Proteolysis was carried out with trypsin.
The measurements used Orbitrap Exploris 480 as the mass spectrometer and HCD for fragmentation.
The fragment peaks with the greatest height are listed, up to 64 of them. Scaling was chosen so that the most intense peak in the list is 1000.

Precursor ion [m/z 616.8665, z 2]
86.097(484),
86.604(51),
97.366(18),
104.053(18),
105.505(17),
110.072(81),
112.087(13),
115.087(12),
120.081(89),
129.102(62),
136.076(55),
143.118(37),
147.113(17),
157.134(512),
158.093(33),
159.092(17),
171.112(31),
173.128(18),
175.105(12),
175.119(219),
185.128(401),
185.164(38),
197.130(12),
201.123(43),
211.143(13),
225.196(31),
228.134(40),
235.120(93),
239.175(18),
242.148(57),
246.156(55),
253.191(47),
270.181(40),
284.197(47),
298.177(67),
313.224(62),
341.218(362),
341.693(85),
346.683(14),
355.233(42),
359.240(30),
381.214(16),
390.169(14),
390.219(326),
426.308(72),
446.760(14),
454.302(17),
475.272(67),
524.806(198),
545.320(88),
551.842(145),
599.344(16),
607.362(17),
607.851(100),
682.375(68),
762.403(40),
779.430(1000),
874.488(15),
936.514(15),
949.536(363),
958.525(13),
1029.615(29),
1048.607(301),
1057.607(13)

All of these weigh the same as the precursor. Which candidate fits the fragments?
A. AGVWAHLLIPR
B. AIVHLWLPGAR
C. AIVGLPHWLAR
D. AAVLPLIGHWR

The peptide is AIVGLPHWLAR (C). Series b and y, matched ions: 2 for A, 8 for B, 18 for C and 3 for D.

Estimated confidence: high, 99%
Annotation:
86.10: imm L/I
110.07: imm H
112.09: imm R-NH3
143.12: int(GL-CO)
157.13: a2
158.09: y1-NH3
159.09: imm W
171.11: int(GL)
175.12: y1
185.13: b2
211.14: int(LP)
235.12: int(PH)
246.16: y2
270.18: int(IVG)
284.20: b3
313.22: a4
341.22: b4
341.69: y5^2
359.24: y3
390.22: y6^2
426.31: a5
446.76: y7^2
454.30: b5
475.27: y8^2
524.81: y9^2
545.32: y4
682.38: y5
762.40: y6-NH3
779.43: y6
874.49: b8
949.54: y8
1048.61: y9